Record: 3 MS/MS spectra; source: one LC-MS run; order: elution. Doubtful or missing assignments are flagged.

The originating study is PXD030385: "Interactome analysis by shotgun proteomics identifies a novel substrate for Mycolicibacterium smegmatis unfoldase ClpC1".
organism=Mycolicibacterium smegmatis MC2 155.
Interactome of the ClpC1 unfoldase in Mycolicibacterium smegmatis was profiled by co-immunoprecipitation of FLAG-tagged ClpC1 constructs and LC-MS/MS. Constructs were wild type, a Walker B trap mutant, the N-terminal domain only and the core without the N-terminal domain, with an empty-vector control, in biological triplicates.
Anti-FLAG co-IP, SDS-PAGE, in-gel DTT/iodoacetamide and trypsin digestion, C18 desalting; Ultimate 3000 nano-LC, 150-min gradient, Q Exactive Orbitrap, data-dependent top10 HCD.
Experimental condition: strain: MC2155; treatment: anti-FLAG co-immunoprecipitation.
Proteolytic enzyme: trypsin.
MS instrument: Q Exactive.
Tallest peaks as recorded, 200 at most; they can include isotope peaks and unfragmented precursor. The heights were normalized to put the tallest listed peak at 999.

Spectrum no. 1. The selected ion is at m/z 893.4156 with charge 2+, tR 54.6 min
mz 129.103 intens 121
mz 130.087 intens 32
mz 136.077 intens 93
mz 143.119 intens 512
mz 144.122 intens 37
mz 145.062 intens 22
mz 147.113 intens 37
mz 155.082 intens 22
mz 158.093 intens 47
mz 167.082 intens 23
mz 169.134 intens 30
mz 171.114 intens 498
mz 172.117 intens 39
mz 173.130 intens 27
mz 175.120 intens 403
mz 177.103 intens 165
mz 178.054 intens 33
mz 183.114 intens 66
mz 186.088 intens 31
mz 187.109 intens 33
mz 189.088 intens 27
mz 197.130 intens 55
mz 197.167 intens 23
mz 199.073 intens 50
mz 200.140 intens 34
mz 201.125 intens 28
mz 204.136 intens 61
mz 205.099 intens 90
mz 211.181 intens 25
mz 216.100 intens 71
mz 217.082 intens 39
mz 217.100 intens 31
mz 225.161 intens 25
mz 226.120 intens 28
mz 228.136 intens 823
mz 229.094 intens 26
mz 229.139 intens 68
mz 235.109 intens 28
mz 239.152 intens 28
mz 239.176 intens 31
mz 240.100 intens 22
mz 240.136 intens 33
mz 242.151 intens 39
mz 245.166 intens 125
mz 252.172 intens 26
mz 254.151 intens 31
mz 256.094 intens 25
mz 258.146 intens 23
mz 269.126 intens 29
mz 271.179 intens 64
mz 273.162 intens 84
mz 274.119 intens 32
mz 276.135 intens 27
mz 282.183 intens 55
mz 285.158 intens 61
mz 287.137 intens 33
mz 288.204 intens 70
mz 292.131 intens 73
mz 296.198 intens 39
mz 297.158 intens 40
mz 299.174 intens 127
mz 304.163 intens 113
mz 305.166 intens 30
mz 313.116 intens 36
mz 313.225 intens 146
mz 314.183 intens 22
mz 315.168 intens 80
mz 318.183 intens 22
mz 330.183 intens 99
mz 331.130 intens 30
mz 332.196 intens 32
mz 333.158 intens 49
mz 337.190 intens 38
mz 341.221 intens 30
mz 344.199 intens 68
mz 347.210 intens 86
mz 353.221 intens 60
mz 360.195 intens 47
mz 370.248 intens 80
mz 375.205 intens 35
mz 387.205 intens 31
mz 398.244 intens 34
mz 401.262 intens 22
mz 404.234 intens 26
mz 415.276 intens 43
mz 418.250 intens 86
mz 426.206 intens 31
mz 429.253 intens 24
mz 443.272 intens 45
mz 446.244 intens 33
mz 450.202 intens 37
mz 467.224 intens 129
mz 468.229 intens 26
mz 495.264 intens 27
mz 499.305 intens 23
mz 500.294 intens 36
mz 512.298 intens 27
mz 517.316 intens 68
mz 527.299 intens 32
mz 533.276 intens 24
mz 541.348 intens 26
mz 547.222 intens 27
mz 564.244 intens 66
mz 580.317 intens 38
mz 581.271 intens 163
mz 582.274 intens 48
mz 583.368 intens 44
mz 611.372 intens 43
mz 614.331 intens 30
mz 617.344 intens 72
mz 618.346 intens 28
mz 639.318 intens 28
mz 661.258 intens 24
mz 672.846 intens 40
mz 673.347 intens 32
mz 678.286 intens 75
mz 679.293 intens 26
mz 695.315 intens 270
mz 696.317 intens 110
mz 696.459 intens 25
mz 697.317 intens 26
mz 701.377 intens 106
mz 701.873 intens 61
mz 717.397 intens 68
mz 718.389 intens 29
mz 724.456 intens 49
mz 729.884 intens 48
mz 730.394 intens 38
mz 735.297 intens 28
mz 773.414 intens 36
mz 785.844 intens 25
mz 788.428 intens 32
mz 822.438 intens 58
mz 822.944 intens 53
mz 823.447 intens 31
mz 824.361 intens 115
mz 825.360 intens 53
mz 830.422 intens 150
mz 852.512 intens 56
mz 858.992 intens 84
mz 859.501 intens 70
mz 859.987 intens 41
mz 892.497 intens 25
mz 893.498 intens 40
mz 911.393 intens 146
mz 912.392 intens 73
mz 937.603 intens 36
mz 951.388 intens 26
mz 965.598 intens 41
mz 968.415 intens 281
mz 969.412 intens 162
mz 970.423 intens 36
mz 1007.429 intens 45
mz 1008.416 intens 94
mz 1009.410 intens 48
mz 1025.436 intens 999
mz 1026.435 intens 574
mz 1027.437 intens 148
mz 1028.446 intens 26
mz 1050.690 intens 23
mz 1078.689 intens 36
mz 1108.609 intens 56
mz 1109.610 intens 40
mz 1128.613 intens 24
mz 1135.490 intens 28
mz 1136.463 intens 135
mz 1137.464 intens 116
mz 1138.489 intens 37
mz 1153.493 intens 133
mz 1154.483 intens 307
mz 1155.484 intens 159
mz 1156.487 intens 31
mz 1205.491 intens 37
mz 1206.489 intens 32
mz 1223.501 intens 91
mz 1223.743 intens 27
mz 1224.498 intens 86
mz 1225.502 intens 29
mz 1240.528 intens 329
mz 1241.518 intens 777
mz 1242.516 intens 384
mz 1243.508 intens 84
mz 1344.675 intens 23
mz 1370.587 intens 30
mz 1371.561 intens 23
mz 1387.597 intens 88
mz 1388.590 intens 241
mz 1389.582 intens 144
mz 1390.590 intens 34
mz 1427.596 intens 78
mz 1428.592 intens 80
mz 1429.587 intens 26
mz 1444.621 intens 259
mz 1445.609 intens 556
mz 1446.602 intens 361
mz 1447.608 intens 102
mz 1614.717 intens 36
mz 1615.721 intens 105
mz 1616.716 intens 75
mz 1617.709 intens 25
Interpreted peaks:
m/z 136.077: immonium Y
m/z 143.119: a2
m/z 144.122: a2 13C
m/z 145.062: int(GS)
m/z 158.093: y1-NH3
m/z 171.114: b2
m/z 172.117: b2 13C
m/z 175.120: y1
m/z 177.103: int(GF-CO)
m/z 189.088: int(SQ[Deamidated]-CO)
m/z 199.073: int(SQ[Deamidated]-H2O)
m/z 200.140: a3
m/z 205.099: int(GF)
m/z 217.082: int(SQ[Deamidated])
m/z 217.100: int(FS-H2O)
m/z 228.136: b3
m/z 229.094: int(NN)
m/z 229.139: b3 13C
m/z 235.109: int(FS)
m/z 274.119: int(GFS-H2O)
m/z 287.137: y2-NH3
m/z 292.131: int(GFS)
m/z 304.163: y2
m/z 305.166: y2 13C
m/z 313.116: int(SEN-H2O)
m/z 313.225: a4
m/z 318.183: int(LGF)
m/z 331.130: int(SEN)
m/z 341.221: b4
m/z 370.248: a5
m/z 375.205: int(GLGF)
m/z 398.244: b5
m/z 450.202: y3-NH3
m/z 467.224: y3
m/z 468.229: y3 13C
m/z 527.299: b6-H2O
m/z 564.244: y4-NH3
m/z 581.271: y4
m/z 582.274: y4 13C
m/z 614.331: b7-H2O
m/z 678.286: y5-NH3
m/z 679.293: y5-NH3 13C
m/z 695.315: y5
m/z 696.317: y5 13C
m/z 697.317: y5 13C2
m/z 824.361: y6
m/z 825.360: y6 13C
m/z 911.393: y7
m/z 912.392: y7 13C
m/z 951.388: y8-NH3
m/z 968.415: y8
m/z 969.412: y8 13C
m/z 970.423: y8 13C2
m/z 1007.429: y9-H2O
m/z 1008.416: y9-NH3
m/z 1009.410: y9-NH3 13C
m/z 1025.436: y9
m/z 1026.435: y9 13C
m/z 1027.437: y9 13C2
m/z 1028.446: y9 13C3
m/z 1136.463: y10-H2O
m/z 1137.464: y10-H2O 13C
m/z 1154.483: y10
m/z 1155.484: y10 13C
m/z 1156.487: y10 13C2
m/z 1223.501: y11-H2O
m/z 1224.498: y11-H2O 13C
m/z 1225.502: y11-H2O 13C2
m/z 1241.518: y11
m/z 1242.516: y11 13C
m/z 1243.508: y11 13C2
m/z 1370.587: y12-H2O
m/z 1371.561: y12-NH3
m/z 1388.590: y12
m/z 1389.582: y12 13C
m/z 1390.590: y12 13C2
m/z 1427.596: y13-H2O
m/z 1428.592: y13-NH3
m/z 1429.587: y13-NH3 13C
m/z 1445.609: y13
m/z 1446.602: y13 13C
m/z 1447.608: y13 13C2
m/z 1615.721: y15
m/z 1616.716: y15 13C
m/z 1617.709: y15 13C2
Putative peptide: AVGLGFSQ[Deamidated]GGSENNYER, 70%; AVGLGFSQGGSENNYER isolated at M+1, 25%

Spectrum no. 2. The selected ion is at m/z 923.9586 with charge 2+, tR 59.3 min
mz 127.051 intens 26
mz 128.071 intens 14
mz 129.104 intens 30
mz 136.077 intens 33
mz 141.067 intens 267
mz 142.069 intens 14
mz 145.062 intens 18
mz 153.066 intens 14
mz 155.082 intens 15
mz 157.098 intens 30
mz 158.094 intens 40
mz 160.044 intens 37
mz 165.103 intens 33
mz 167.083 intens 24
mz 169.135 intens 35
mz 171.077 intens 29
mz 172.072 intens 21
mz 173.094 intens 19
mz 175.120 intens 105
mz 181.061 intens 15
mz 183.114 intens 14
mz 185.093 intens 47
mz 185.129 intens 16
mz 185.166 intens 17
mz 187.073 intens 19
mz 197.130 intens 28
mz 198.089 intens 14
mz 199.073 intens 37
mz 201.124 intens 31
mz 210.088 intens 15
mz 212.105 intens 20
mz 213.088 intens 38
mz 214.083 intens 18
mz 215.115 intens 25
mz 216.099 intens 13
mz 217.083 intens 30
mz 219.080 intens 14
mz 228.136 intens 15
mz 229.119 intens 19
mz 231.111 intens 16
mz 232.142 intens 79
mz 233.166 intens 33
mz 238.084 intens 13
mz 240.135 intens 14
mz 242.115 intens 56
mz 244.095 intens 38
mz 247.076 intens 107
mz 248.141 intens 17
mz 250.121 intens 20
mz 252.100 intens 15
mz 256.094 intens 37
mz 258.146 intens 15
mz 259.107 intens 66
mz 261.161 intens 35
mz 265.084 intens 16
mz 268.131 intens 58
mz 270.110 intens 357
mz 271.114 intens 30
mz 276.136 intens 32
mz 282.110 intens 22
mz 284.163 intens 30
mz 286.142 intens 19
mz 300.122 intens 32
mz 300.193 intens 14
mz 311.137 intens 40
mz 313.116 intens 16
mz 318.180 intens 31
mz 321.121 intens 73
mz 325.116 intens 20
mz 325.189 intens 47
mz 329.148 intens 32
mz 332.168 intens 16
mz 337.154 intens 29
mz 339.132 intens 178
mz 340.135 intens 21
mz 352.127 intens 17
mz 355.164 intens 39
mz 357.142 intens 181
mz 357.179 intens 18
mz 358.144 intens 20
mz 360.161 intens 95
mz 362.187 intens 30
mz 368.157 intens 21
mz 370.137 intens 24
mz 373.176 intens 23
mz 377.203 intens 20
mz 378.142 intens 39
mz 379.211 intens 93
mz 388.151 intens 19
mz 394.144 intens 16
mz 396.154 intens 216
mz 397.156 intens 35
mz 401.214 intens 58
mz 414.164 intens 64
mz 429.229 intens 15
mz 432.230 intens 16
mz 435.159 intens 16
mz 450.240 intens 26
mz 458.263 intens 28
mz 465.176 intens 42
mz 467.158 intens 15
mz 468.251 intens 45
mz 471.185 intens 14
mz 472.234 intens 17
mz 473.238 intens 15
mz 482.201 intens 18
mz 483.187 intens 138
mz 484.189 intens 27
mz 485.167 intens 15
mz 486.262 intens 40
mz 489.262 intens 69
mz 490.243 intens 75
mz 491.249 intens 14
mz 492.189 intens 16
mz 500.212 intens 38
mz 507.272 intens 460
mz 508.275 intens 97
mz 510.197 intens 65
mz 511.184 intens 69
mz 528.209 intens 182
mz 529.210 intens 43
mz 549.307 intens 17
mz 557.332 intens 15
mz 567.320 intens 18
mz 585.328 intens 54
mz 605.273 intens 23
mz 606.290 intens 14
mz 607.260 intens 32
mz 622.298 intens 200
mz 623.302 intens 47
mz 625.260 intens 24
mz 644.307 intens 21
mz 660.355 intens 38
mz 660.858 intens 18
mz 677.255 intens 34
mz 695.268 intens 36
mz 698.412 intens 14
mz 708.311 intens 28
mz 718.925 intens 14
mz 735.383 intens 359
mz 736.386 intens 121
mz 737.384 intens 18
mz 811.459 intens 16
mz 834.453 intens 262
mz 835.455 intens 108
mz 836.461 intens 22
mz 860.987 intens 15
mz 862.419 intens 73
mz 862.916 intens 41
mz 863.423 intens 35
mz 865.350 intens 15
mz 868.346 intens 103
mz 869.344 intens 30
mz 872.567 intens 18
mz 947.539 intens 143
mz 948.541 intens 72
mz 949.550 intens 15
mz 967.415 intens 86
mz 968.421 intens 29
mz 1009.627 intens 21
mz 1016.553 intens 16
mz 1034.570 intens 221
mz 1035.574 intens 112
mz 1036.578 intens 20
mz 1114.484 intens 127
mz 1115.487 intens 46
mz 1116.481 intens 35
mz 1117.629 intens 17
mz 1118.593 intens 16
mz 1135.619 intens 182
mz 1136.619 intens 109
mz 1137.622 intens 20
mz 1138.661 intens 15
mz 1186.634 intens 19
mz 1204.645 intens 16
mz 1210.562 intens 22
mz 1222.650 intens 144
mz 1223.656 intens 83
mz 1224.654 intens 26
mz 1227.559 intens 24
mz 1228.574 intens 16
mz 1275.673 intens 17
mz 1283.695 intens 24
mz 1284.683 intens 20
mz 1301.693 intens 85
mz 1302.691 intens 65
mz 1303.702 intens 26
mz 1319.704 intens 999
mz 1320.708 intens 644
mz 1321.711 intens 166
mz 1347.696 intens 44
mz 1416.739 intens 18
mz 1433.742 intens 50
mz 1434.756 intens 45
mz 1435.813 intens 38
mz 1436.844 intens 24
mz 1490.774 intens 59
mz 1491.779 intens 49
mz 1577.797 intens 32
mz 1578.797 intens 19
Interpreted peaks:
m/z 127.051: int(SG-H2O)
m/z 141.067: b2
m/z 142.069: b2 13C
m/z 145.062: int(SG)
m/z 157.098: int(PS-CO)
m/z 158.094: y1-NH3
m/z 167.083: int(PS-H2O)
m/z 172.072: int(GN)
m/z 175.120: y1
m/z 183.114: int(SL-H2O)
m/z 185.093: int(PS)
m/z 187.073: int(GE)
m/z 199.073: int(ES-H2O)
m/z 201.124: int(SL)
m/z 212.105: int(NP)
m/z 215.115: y2-NH3
m/z 216.099: int(DQ-CO)
m/z 217.083: int(ES)
m/z 229.119: int(LD)
m/z 232.142: y2
m/z 242.115: a3
m/z 244.095: int(DQ)
m/z 248.141: int(QF-CO)
m/z 252.100: b3-H2O
m/z 259.107: int(SGN)
m/z 268.131: int(PST-H2O)
m/z 270.110: b3
m/z 271.114: b3 13C
m/z 276.136: int(QF)
m/z 286.142: int(PST)
m/z 300.193: int(SLV)
m/z 329.148: a4
m/z 339.132: b4-H2O
m/z 340.135: b4-H2O 13C
m/z 357.142: b4
m/z 357.179: int(LDQ)
m/z 358.144: b4 13C
m/z 362.187: y3-NH3
m/z 373.176: int(PSTS)
m/z 379.211: y3
m/z 388.151: int(ESGN)
m/z 396.154: b5-H2O
m/z 397.156: b5-H2O 13C
m/z 414.164: b5
m/z 486.262: int(PSTSL)
m/z 489.262: y4-H2O
m/z 490.243: y4-NH3
m/z 491.249: y4-NH3 13C
m/z 500.212: a6
m/z 507.272: y4
m/z 508.275: y4 13C
m/z 510.197: b6-H2O
m/z 511.184: b6-NH3
m/z 528.209: b6
m/z 529.210: b6 13C
m/z 585.328: int(PSTSLV)
m/z 605.273: y5-NH3
m/z 622.298: y5
m/z 623.302: y5 13C
m/z 625.260: b7
m/z 660.355: y12^2
m/z 660.858: y12^2 13C
m/z 695.268: b8-NH3
m/z 735.383: y6
m/z 736.386: y6 13C
m/z 737.384: y6 13C2
m/z 834.453: y7
m/z 835.455: y7 13C
m/z 836.461: y7 13C2
m/z 947.539: y8
m/z 948.541: y8 13C
m/z 949.550: y8 13C2
m/z 1016.553: y9-H2O
m/z 1034.570: y9
m/z 1035.574: y9 13C
m/z 1036.578: y9 13C2
m/z 1118.593: y10-NH3
m/z 1135.619: y10
m/z 1136.619: y10 13C
m/z 1137.622: y10 13C2
m/z 1204.645: y11-H2O
m/z 1222.650: y11
m/z 1223.656: y11 13C
m/z 1224.654: y11 13C2
m/z 1301.693: y12-H2O
m/z 1302.691: y12-H2O 13C
m/z 1303.702: y12-H2O 13C2
m/z 1319.704: y12
m/z 1320.708: y12 13C
m/z 1321.711: y12 13C2
m/z 1433.742: y13
m/z 1434.756: y13 13C
m/z 1490.774: y14
m/z 1491.779: y14 13C
m/z 1577.797: y15
m/z 1578.797: y15 13C
Putative peptide: [Delta:H(2)C(2)]-GGESGNPSTSLVLDQFGR, 85%; something unlisted, 15%

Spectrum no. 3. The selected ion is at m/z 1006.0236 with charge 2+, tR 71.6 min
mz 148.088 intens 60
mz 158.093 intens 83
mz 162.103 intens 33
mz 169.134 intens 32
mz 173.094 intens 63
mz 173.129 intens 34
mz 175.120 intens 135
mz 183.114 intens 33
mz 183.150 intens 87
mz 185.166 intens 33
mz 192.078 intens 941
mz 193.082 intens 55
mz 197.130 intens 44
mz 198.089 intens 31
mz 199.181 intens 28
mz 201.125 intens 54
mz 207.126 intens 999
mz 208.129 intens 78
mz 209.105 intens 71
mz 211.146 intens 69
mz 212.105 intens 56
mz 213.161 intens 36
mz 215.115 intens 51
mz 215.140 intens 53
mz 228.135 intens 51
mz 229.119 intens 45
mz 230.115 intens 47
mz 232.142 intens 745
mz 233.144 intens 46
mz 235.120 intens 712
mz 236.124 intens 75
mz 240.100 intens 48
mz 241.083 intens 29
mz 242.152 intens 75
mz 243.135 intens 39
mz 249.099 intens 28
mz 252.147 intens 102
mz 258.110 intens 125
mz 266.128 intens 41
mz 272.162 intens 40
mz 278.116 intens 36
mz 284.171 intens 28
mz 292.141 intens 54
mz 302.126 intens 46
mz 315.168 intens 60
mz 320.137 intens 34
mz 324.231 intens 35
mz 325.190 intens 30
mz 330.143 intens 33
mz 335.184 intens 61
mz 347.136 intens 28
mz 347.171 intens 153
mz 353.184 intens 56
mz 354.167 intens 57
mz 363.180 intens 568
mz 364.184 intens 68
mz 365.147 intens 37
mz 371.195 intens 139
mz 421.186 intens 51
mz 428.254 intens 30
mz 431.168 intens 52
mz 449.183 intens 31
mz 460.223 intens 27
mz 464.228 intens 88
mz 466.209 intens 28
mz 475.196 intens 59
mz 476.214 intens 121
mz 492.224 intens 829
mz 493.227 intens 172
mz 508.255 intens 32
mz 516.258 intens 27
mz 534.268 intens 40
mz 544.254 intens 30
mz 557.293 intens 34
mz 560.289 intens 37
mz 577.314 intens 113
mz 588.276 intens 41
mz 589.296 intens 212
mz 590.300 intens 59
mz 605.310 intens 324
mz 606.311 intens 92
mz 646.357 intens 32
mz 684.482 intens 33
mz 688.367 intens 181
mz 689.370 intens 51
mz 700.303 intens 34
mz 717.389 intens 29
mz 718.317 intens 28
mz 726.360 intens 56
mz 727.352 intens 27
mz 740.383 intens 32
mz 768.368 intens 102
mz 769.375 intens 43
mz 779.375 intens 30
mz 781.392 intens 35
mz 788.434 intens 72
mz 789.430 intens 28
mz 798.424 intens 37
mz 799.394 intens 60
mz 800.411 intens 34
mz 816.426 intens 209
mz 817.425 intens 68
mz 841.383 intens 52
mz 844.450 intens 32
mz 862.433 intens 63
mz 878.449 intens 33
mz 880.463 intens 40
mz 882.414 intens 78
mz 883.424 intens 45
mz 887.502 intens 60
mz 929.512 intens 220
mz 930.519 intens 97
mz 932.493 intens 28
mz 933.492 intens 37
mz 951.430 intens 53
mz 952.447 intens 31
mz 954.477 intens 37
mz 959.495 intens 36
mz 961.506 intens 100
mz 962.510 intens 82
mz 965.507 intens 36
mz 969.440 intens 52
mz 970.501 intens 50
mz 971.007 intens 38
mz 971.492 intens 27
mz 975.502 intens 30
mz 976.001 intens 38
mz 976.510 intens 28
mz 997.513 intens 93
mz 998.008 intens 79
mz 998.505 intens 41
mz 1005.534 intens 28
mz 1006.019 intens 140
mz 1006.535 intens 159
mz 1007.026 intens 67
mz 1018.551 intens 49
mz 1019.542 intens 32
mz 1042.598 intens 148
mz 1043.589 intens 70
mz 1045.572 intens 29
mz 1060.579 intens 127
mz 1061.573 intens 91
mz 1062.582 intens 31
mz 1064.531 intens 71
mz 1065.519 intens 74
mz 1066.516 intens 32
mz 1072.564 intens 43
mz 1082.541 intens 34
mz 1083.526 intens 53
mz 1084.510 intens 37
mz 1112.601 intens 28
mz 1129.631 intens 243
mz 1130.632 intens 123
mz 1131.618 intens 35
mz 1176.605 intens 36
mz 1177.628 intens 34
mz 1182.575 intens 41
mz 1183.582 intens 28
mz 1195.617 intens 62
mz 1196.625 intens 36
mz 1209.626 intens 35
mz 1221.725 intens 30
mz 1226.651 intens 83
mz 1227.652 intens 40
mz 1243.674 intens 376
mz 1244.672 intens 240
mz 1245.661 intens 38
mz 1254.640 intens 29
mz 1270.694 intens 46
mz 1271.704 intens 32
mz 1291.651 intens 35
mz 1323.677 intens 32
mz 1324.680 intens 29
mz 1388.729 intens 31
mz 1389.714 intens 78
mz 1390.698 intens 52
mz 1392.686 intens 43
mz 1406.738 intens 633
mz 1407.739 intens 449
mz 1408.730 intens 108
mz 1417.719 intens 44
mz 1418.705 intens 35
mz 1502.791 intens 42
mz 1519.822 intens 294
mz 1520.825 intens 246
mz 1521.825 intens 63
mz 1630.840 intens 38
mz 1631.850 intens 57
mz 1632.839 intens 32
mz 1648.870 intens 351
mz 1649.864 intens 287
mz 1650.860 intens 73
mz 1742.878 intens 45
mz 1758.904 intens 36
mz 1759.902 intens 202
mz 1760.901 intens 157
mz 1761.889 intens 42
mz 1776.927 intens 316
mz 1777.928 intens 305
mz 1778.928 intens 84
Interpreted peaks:
m/z 158.093: y1-NH3
m/z 173.129: int(SL-CO)
m/z 175.120: y1
m/z 183.114: int(SL-H2O)
m/z 185.166: int(VL-CO)
m/z 201.125: int(SL)
m/z 207.126: a2
m/z 208.129: a2 13C
m/z 213.161: int(VL)
m/z 215.115: y2-NH3
m/z 215.140: int(EI-CO)
m/z 228.135: int(QV)
m/z 230.115: int(QE-CO)
m/z 232.142: y2
m/z 233.144: y2 13C
m/z 235.120: b2
m/z 236.124: b2 13C
m/z 240.100: int(QE-H2O)
m/z 242.152: int(LQ)
m/z 243.135: int(EI)
m/z 258.110: int(QE)
m/z 266.128: int(HQ)
m/z 278.116: int(YN)
m/z 315.168: int(NSL)
m/z 330.143: y3-NH3
m/z 335.184: a3
m/z 347.136: int(YNS-H2O)
m/z 347.171: y3
m/z 353.184: int(QEI-H2O)
m/z 363.180: b3
m/z 364.184: b3 13C
m/z 365.147: int(YNS)
m/z 371.195: int(QEI)
m/z 428.254: int(NSLL)
m/z 464.228: a4
m/z 475.196: b4-NH3
m/z 476.214: y4
m/z 492.224: b4
m/z 493.227: b4 13C
m/z 508.255: int(HQEI)
m/z 577.314: a5
m/z 588.276: b5-NH3
m/z 589.296: y5
m/z 590.300: y5 13C
m/z 605.310: b5
m/z 606.311: b5 13C
m/z 688.367: y6
m/z 689.370: y6 13C
m/z 740.383: a6
m/z 768.368: b6
m/z 769.375: b6 13C
m/z 798.424: y7-H2O
m/z 799.394: y7-NH3
m/z 816.426: y7
m/z 817.425: y7 13C
m/z 882.414: b7
m/z 883.424: b7 13C
m/z 929.512: y8
m/z 930.519: y8 13C
m/z 951.430: b8-H2O
m/z 997.513: prec-NH3^2
m/z 998.008: prec-NH3^2 13C
m/z 998.505: prec-NH3^2 13C2
m/z 1006.019: prec^2
m/z 1042.598: y9
m/z 1064.531: b9-H2O
m/z 1082.541: b9
m/z 1112.601: y10-NH3
m/z 1129.631: y10
m/z 1130.632: y10 13C
m/z 1195.617: b10
m/z 1196.625: b10 13C
m/z 1226.651: y11-NH3
m/z 1227.652: y11-NH3 13C
m/z 1243.674: y11
m/z 1244.672: y11 13C
m/z 1323.677: b11
m/z 1324.680: b11 13C
m/z 1388.729: y12-H2O
m/z 1389.714: y12-NH3
m/z 1406.738: y12
m/z 1407.739: y12 13C
m/z 1502.791: y13-NH3
m/z 1519.822: y13
m/z 1520.825: y13 13C
m/z 1521.825: y13 13C2
m/z 1631.850: y14-NH3
m/z 1648.870: y14
m/z 1649.864: y14 13C
m/z 1650.860: y14 13C2
m/z 1758.904: y15-H2O
m/z 1759.902: y15-NH3
m/z 1760.901: y15-NH3 13C
m/z 1776.927: y15
m/z 1777.928: y15 13C
m/z 1778.928: y15 13C2
Putative peptide: [Delta:H(2)C(2)]-AHQEIYNSLLQVLEDGR, 90%